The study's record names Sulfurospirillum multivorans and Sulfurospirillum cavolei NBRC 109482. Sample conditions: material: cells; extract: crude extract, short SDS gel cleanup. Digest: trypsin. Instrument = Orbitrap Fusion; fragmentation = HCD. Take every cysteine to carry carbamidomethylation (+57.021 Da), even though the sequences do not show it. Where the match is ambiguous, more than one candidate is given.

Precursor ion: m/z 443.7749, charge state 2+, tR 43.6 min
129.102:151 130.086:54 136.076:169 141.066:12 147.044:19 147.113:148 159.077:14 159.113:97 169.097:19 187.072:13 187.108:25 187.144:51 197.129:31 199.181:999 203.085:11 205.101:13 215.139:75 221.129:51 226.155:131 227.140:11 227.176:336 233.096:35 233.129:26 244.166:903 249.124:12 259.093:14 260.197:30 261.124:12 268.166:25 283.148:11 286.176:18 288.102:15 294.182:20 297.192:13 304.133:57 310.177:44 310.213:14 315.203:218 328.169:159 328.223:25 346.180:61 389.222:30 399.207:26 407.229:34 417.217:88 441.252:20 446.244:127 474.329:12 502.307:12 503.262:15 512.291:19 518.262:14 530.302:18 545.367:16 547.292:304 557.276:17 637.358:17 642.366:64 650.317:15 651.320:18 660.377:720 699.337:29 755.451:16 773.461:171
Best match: LLLTMAPK
Confidence: 99%
Modified residues: none
Matched intensity: 84%
Bond coverage: 7 of 7
Observed mass: 885.535 Da
Order not shown by the fragments: none
Annotated peaks: 129.102 -> y1-H2O, 130.086 -> y1-NH3, 147.113 -> y1, 169.097 -> int(AP), 187.144 -> int(LT-CO), 197.129 -> int(LT-H2O), 199.181 -> a2, 203.085 -> int(MA), 205.101 -> int(TM-CO), 215.139 -> int(LT), 226.155 -> y2-H2O, 227.140 -> y2-NH3, 227.176 -> b2, 233.096 -> int(TM), 244.166 -> y2, 297.192 -> y3-H2O, 304.133 -> int(TMA), 310.213 -> int(LLT-H2O), 315.203 -> y3, 328.169 -> int(LTM-H2O), 328.223 -> int(LLT), 346.180 -> int(LTM), 417.217 -> int(LTMA), 446.244 -> y4, 547.292 -> y5, 642.366 -> y6-H2O, 660.377 -> y6, 755.451 -> y7-H2O, 773.461 -> y7